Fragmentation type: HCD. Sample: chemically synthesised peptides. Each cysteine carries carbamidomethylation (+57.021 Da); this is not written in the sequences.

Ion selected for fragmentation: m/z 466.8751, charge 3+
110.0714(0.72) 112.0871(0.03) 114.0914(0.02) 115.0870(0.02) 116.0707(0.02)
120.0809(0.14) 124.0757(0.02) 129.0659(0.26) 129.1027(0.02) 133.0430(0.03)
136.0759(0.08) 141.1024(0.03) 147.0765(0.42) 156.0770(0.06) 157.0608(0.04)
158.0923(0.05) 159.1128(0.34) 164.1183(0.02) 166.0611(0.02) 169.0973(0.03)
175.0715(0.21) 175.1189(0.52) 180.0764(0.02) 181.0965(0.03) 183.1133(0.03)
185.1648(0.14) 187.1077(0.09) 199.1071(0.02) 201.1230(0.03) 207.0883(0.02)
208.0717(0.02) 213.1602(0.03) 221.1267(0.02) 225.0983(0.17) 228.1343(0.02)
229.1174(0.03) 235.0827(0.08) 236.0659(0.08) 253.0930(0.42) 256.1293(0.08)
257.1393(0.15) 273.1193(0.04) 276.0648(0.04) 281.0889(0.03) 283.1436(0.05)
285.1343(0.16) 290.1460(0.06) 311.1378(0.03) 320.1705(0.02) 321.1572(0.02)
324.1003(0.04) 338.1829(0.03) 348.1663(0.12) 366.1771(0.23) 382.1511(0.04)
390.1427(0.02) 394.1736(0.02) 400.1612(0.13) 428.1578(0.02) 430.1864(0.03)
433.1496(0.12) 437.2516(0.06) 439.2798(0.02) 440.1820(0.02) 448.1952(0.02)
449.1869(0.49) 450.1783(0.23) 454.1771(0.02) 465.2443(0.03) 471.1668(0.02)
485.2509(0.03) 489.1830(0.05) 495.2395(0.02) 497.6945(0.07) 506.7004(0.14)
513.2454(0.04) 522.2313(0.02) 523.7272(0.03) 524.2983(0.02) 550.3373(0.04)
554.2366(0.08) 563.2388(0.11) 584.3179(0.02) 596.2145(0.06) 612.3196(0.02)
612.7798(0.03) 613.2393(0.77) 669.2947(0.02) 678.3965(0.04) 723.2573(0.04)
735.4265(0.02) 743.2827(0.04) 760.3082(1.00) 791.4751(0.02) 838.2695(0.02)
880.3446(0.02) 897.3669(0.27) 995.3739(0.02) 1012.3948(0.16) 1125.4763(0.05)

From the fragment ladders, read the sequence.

The 3+ precursor at m/z 466.8751 corresponds to a neutral mass of 1397.603 Da.

y series from the C-terminal end, starting value H2O + H+ (19.018):
y1 175.1189: +156.1011 = R
y2 290.1460: +115.0271 = D
y3 450.1783: +160.0323 = C(+57.02)
y4 613.2393: +163.0610 = Y
y5 760.3082: +147.0689 = F
y6 897.3669: +137.0587 = H
y7 1012.3948: +115.0279 = D
y8 1125.4763: +113.0815 = L/I
From the final y ion to the full peptide (MH+): 273.13 = a gap that may be C(+57.02) + L/I (this step gives no order)

Result: [273.13 Da]LDHFYCDR, incomplete where a mass is shown. Leu and Ile weigh the same, so both are written L.

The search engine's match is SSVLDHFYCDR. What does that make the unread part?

273.13 = SSV (calculated 273.132)
Whole peptide: calculated 1397.603 Da, measured 1397.603.

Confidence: 0.99
Labelled peaks:
* 110.0714 = immonium H
* 112.0871 = immonium R-NH3
* 120.0809 = immonium F
* 133.0430 = immonium C(cam)
* 136.0759 = immonium Y
* 147.0765 = a2
* 157.0608 = b2-H2O
* 158.0923 = y1-NH3
* 159.1128 = int SV-CO
* 169.0973 = int SV-H2O
* 175.0715 = b2
* 175.1189 = y1
* 185.1648 = int VL-CO
* 187.1077 = int SV
* 201.1230 = int LD-CO
* 213.1602 = int VL
* 225.0983 = int DH-CO
* 229.1174 = int LD
* 253.0930 = int DH
* 256.1293 = b3-H2O
* 257.1393 = int HF-CO
* 273.1193 = y2-NH3
* 276.0648 = int CD
* 283.1436 = int FY-CO
* 285.1343 = int HF
* 290.1460 = y2
* 311.1378 = int FY
* 324.1003 = int YC
* 366.1771 = int LDH
* 400.1612 = int DHF
* 433.1496 = y3-NH3
* 440.1820 = y6-H2O^2
* 448.1952 = int HFY
* 449.1869 = y6^2
* 450.1783 = y3
* 465.2443 = int VLDH
* 471.1668 = int FYC
* 497.6945 = y7-H2O^2
* 506.7004 = y7^2
* 513.2454 = int LDHF
* 554.2366 = y8-H2O^2
* 563.2388 = y8^2
* 596.2145 = y4-NH3
* 612.7798 = y9^2
* 613.2393 = y4
* 743.2827 = y5-NH3
* 760.3082 = y5
* 880.3446 = y6-NH3
* 897.3669 = y6
* 995.3739 = y7-NH3
* 1012.3948 = y7
* 1125.4763 = y8